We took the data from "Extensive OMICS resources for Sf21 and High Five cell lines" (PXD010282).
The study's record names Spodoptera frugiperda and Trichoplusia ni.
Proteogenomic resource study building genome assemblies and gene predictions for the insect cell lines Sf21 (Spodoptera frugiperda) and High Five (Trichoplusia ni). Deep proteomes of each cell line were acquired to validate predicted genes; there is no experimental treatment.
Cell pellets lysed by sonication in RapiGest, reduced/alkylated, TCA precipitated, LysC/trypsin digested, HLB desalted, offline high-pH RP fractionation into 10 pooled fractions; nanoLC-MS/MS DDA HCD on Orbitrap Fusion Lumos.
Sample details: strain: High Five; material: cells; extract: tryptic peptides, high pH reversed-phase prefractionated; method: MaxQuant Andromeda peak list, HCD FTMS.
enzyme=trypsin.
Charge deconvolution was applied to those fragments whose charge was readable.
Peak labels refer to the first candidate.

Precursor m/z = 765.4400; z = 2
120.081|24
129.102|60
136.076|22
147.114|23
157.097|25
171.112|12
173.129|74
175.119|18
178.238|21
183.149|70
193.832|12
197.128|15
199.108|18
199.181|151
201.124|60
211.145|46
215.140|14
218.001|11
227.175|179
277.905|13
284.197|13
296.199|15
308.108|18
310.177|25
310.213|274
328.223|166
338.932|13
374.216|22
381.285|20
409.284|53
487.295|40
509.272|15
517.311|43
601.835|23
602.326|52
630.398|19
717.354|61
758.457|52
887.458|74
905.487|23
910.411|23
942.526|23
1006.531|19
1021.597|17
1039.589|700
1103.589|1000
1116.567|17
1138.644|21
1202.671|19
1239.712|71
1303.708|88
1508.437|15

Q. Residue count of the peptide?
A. Peptide length = 14 residues.

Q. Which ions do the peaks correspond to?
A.
175.119 → y1
517.311 → y5
630.398 → y6
758.457 → y7
905.487 → y8
1006.531 → y9
1103.589 → y10
1202.671 → y11
601.835 → y11++
1303.708 → y12
227.175 → b2
328.223 → b3
1039.589 → y10-CH4SO
1239.712 → y12-CH4SO
310.213 → b3-H2O
409.284 → b4-H2O
199.181 → a2
171.112 → int. GL
173.129 → int. TV-CO
197.128 → int. VP
199.108 → int. PT
201.124 → int. TV
215.140 → int. IT

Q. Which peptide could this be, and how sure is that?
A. LITVPTM[+15.9949]QLAGLTR
Estimated probability: 99%
Other contenders: none in contention

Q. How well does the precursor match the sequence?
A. A theoretical m/z of 765.4396 puts the error at +0.5 ppm.

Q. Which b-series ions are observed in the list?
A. b2 and b3.